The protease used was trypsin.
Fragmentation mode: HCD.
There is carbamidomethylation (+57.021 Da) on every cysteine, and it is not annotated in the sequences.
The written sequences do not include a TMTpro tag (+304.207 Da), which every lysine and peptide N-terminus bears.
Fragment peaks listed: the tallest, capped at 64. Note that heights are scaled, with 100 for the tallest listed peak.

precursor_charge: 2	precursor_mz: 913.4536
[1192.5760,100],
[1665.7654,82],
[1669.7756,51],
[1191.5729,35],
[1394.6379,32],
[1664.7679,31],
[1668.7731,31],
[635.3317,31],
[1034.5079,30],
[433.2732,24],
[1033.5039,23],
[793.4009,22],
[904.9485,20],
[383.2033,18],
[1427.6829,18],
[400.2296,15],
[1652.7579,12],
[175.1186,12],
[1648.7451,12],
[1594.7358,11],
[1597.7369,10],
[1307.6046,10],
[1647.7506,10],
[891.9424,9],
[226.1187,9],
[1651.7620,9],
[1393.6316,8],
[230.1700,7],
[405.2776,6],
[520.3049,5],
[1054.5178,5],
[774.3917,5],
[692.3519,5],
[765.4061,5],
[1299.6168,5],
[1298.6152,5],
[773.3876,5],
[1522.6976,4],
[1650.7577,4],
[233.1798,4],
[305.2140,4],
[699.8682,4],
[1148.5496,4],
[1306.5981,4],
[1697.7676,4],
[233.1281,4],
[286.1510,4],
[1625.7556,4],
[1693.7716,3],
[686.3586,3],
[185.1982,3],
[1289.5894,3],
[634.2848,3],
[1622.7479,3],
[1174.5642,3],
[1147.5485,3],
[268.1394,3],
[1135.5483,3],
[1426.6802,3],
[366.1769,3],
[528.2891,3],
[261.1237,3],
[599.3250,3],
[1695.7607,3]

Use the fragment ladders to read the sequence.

The precursor at m/z 913.4536 with charge 2+ has a neutral mass of 1824.893 Da.

Take water plus a proton (19.018) as the start and read the y series from the C-terminus:
y1 175.1186: +156.1008 = R
y3 400.2296: +225.1110 = a gap that fits P + Q (order open)
y4 528.2891: +128.0595 = Q
y5 599.3250: +71.0359 = A
y6 686.3586: +87.0336 = S
y7 773.3876: +87.0290 = S
y9 1033.5039: +260.1163 = a gap that fits L/I + M(+15.99), or P + Y (order open)
y11 1191.5729: +158.0690 = a gap that fits A + S, or G + T (order open)
y12 1306.5981: +115.0252 = D
y13 1393.6316: +87.0335 = S
Remaining mass between the last y ion and MH+: 432.27 = Q with the terminal +304.21

b series (read from the N-terminus; start 1.007, a proton):
b1 433.2732: +432.2659 = Q with the terminal +304.21
b2 520.3049: +87.0317 = S
b3 635.3317: +115.0268 = D
b4 692.3519: +57.0202 = G
b5 793.4009: +101.0490 = T
b? 1298.6152: +505.2143 = an unread stretch
b? 1426.6802: +128.0650 = Q
Interval from the last b ion to the full peptide (MH+ less H2O): 381.21 = an unread stretch

So far the sequence reads QSDGT{260.1163}SSAQ{225.1110}R, with masses in place of the unread parts.

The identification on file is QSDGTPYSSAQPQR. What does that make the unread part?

Gap 260.1163 -> PY (260.116)
Gap 225.1110 -> PQ (225.111)
Whole peptide: calculated 1824.893 Da, measured 1824.893.

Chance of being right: 0.99
Fragment matches: 175.1186 (y1); 286.1510 (y2-NH3); 305.2140 (tag ion); 383.2033 (y3-NH3); 400.2296 (y3); 405.2776 (a1); 433.2732 (b1); 520.3049 (b2); 528.2891 (y4); 599.3250 (y5); 634.2848 (internal PYSSAQ); 635.3317 (b3); 686.3586 (y6); 692.3519 (b4); 765.4061 (a5); 773.3876 (y7); 793.4009 (b5); 1033.5039 (y9); 1034.5079 (y9 M+1); 1191.5729 (y11); 1298.6152 (b10); 1299.6168 (b10 M+1); 1306.5981 (y12); 1393.6316 (y13); 1426.6802 (b11)